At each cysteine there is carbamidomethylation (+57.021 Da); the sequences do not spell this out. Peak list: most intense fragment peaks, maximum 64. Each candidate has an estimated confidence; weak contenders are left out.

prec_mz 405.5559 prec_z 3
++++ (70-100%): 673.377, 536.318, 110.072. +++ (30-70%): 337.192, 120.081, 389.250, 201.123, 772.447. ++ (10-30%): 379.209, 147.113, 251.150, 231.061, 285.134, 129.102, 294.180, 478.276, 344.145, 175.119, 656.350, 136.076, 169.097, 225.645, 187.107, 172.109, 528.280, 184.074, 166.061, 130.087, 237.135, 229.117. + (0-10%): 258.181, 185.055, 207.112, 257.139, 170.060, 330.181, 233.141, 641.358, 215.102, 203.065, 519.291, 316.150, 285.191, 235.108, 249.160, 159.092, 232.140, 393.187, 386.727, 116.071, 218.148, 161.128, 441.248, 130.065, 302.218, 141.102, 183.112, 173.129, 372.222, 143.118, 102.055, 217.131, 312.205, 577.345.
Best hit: VDDLVHFSLR(+14.02) (prob. 0.70); alternatively other (prob. 0.30)
Peaks accounted for: imm(H) 110.07; imm(F) 120.08; y1-17 172.11; int. SL-28 173.13; int. SL-18 183.11; a2 187.11; int. SL 201.12; int. DD-28 203.07; int. FS-28 207.11; b2 215.10; int. DL 229.12; int. DD 231.06; int. FS 235.11; int. VH 237.14; int. HF-28 257.14; int. HF 285.13; y2-17 285.19; y2 302.22; y5(2+) 337.19; int. DDL 344.15; y3-17 372.22; y6(2+) 386.73; y3 389.25; y4-17 519.29; y4 536.32; y5-17 656.35; y5 673.38; y6 772.45

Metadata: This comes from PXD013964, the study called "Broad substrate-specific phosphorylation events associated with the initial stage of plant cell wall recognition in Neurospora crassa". The sample analysed here came from Neurospora crassa. Experimental condition: strain: FGSC 2489; genotype: wild type; medium: Vogel's salts, pre-grown on 2% sucrose; treatment: glucomannodextrins; dose: 2 mM; time: 2 minute. Digested with trypsin. Source instrument: Q Exactive.